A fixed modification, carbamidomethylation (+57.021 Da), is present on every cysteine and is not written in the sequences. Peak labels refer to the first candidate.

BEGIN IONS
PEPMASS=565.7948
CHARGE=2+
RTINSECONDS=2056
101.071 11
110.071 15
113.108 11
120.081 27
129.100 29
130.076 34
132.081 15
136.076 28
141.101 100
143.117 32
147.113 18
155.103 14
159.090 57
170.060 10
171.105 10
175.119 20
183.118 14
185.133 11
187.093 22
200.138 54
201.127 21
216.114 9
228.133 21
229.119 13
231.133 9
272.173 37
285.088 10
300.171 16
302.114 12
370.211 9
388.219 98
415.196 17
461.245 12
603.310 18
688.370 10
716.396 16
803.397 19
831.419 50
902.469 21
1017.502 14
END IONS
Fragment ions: 388.219 y4, 159.090 immonium W, 831.419 y8, 272.173 a2, 147.113 y1, 603.310 y6, 415.196 b3, 300.171 b2, 716.396 y7, 1017.502 y9, 101.071 immonium Q, 370.211 y4-H2O
Possible sequences:
- IWDISQPGSK - 99%
Theoretical neutral mass: 1129.5768 Da; Mass error: -1.5 ppm; Bond coverage: 6 of 9; Observed mass: 1129.575 Da; Residues whose order the peaks leave open: S5-Q6, P7-S9

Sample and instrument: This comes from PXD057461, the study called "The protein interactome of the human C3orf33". Derived from Homo sapiens. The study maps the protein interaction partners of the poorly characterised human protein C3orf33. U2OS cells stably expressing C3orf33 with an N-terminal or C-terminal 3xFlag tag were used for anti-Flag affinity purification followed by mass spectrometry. RIPA/IP buffer lysis, anti-Flag M2 magnetic bead pull-down, 3xFlag peptide elution, reduction, alkylation, trypsin digestion, C18 desalting; LC-MS/MS on Q Exactive. Recorded for this sample: strain: U2OS; material: cells; genotype: stable expression of 3xFlag-tagged C3orf33; treatment: anti-Flag affinity purification; medium: DMEM high glucose with 10% FBS; extract: anti-Flag bead eluate (3xFlag peptide competition). Peptides were generated by digestion with trypsin. Source instrument: Q Exactive.